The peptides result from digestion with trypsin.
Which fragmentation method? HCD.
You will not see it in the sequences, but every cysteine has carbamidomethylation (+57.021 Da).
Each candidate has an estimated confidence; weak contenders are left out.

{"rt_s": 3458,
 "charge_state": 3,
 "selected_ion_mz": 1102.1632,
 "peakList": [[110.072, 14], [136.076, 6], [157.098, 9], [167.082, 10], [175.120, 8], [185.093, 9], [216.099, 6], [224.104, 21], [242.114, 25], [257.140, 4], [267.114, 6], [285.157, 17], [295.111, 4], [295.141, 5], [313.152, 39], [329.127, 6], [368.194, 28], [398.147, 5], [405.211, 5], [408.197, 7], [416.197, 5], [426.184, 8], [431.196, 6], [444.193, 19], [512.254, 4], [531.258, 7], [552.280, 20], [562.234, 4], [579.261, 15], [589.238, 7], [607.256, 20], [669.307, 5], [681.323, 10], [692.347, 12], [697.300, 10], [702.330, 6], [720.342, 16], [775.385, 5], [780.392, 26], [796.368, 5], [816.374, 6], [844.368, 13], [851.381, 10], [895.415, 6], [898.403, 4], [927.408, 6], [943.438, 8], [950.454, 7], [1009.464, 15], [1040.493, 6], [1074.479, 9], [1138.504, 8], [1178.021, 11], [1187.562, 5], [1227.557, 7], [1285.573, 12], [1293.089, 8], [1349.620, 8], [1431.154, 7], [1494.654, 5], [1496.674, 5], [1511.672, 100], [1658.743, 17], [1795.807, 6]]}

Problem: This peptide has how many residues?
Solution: A total of 28 residues.

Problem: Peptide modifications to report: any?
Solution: No, none to report.

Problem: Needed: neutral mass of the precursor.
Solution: 3303.468 Da, where the mass equals 3 times (m/z − 1.00728).

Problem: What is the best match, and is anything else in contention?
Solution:
- PSGAMYLMVGIEMEHFPEFENDVEFTER (99%)

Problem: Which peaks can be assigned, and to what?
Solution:
110.072  imm. H
136.076  imm. Y
157.098  a2
167.082  b2-H2O
175.120  y1
185.093  b2
216.099  internal-SGA
224.104  b3-H2O
242.114  b3
285.157  a4
295.111  internal-MY
295.141  b4-H2O
313.152  b4
405.211  y3
408.197  internal-MYL
416.197  a5
426.184  b5-H2O
431.196  internal-GIEM
444.193  b5
552.280  y4
579.261  a6
607.256  b6
681.323  y5
692.347  a7
702.330  b7-H2O
720.342  b7
780.392  y6
851.381  b8
895.415  y7
898.403  y14++
950.454  b9
1009.464  y8
1138.504  y9
1178.021  y19++
1227.557  y20++
1285.573  y10
1349.620  y22++
1431.154  y23++
1494.654  y12-NH3
1496.674  y24++
1511.672  y12
1658.743  y13
1795.807  y14

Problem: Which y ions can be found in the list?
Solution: y1, y3, y4, y5, y6, y7, y8, y9, y10, y12, y13, y14, y19, y20, y22, y23 and y24.

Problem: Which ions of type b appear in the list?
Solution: b2, b3, b4, b5, b6, b7, b8 and b9.

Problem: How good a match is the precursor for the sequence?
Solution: Computed m/z 1102.1594, giving +3.5 ppm error.